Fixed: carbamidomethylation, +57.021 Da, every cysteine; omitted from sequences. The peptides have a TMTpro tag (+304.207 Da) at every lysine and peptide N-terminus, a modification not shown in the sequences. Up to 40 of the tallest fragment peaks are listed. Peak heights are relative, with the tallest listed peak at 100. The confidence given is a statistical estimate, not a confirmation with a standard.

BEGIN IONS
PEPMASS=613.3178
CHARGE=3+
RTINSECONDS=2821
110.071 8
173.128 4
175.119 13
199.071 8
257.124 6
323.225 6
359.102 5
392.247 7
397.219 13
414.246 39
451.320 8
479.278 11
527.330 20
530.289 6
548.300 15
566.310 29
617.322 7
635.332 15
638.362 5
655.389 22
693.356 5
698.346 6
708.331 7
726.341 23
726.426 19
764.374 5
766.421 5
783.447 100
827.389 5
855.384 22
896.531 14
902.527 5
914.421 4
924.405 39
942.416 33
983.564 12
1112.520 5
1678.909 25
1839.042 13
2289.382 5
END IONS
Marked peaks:
175.119 y1
257.124 internal GAQ
392.247 b1
397.219 y4-NH3
414.246 y4
479.278 b2
527.330 y5
548.300 b3-H2O
566.310 b3
638.362 y6-NH3
655.389 y6
698.346 a4
708.331 b4-H2O
726.341 b4
726.426 y7
766.421 y8-NH3
783.447 y8
827.389 a5
855.384 b5
896.531 y9
914.421 a6
924.405 b6-H2O
942.416 b6
983.564 y10
1112.520 b8
Top candidate: SSSCESLGAQLPAAR (confidence 99%)
PTMs: only the fixed ones; Precursor mass error: -0.5 ppm; Cleavages seen: 12 of 14; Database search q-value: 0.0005; From protein: Phosphatidylinositol-3,5-bisphosphate 3-phosphatase MTMR2 (Mtmr2, A6JN73); Location: 4-18; Protein's organism: Rattus norvegicus; Neutral mass: 1836.932 Da

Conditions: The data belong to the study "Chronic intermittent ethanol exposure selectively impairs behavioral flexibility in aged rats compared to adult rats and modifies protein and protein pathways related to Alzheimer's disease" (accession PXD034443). The sample is from Rattus norvegicus. Protein digestion was performed with trypsin. Spectra from Q Exactive HF.